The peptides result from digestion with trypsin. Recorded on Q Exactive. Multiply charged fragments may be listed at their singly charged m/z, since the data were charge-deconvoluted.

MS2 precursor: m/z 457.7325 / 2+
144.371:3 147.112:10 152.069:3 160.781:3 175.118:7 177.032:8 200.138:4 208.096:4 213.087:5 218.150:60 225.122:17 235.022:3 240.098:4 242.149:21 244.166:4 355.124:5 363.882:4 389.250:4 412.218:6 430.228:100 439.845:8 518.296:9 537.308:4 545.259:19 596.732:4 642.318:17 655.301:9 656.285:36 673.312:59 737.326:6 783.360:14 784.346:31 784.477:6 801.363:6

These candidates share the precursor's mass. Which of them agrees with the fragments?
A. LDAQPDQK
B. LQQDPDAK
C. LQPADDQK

Select B (LQQDPDAK). b and y ions that find a matching peak: 2 for A, 7 for B and 4 for C.

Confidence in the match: 0.99
Labelled peaks: y1 147.112; y2 218.150; y4 430.228; y5 545.259; y6 673.312; y7 801.363; b2 242.149; y2-H2O 200.138; y4-H2O 412.218; y6-H2O 655.301; y6-NH3 656.285; y7-H2O 783.360; y7-NH3 784.346; b2-NH3 225.122; internal DP 213.087